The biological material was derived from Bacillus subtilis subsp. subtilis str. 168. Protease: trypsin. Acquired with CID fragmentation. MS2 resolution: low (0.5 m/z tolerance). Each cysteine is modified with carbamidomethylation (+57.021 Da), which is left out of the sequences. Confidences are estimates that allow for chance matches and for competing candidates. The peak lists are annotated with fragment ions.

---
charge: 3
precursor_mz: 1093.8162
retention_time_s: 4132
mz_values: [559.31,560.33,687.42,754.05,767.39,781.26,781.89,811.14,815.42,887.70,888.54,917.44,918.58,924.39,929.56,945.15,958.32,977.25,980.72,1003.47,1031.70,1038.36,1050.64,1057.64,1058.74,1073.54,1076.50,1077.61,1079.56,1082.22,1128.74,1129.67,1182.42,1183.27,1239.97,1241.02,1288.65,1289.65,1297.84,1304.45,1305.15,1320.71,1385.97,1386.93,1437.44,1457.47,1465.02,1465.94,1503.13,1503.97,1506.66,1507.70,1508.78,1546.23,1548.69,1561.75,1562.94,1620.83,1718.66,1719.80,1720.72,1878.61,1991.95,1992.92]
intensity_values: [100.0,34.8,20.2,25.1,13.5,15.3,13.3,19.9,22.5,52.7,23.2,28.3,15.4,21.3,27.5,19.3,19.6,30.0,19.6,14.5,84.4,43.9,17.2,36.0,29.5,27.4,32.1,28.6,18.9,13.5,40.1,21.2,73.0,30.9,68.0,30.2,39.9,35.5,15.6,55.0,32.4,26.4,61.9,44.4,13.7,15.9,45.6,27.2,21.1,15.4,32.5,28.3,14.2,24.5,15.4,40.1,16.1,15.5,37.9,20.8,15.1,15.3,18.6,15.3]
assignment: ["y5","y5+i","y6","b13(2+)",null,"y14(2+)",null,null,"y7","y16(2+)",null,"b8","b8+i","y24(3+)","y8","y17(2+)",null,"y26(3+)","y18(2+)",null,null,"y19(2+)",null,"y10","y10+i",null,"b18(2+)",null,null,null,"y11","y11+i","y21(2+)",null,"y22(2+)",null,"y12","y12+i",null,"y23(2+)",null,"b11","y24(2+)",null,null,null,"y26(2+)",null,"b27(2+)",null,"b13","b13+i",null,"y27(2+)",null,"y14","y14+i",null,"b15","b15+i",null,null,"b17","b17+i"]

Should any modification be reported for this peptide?
No reportable modification.

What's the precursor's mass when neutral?
Computed: 3278.427 Da. Method: (m/z − 1.00728) × 3.

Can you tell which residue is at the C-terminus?
R, that is, arginine.

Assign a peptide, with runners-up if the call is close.
1. TSYGTYEDCKDADIVCICAGANQKPGETR [0.99]

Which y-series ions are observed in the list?
y5, y6, y7, y8, y10, y11, y12, y14, y16, y17, y18, y19, y21, y22, y23, y24, y26 and y27.

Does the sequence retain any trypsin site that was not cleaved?
Yes, 1: after K10.

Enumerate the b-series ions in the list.
b8, b11, b13, b15, b17, b18 and b27.

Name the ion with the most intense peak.
The ion observed at m/z 559.31 is y5. It represents the last 5 residues (PGETR), charge 1+.